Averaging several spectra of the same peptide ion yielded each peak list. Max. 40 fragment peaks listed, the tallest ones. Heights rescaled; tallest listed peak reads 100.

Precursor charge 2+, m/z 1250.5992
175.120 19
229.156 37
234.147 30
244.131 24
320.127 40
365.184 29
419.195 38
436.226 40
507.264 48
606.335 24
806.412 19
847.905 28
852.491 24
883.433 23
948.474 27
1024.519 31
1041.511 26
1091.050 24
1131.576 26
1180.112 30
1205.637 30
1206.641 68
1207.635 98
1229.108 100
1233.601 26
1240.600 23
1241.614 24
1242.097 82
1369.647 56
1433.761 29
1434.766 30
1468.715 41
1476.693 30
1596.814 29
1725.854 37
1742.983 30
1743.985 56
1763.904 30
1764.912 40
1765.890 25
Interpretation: [Carbamyl]-FEVGEGIEKVETDFAAEVAAMSK
Posterior probability: 0.99
Close rivals: none close
PTMs: carbamylation on the N-terminus | Calculated mass: 2499.1839 Da | Share of listed intensity explained: 53% | Bond coverage: 16 of 22 | Protein match: Elongation factor Ts (tsf, P0A6P1) | Residues: 259-281 | Taxon: Escherichia coli
Assignments: 234.15 [y2+], 320.13 [b2+], 365.18 [y3+], 419.20 [b3+], 436.23 [y4+], 507.26 [y5+], 606.34 [y6+], 806.41 [y8+], 847.91 [b15++], 883.43 [b16++], 948.47 [y18++], 1024.52 [y10+], 1041.51 [y20++], 1091.05 [y21++], 1131.58 [b10+], 1240.60 [y12+], 1241.61 [precursor-H2O++], 1242.10 [precursor-NH3++], 1369.65 [y13+], 1468.72 [y14+], 1476.69 [b13+], 1596.81 [y15+], 1725.85 [y16+]

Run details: Organism(s): Escherichia coli. Fragmentation technique: HCD.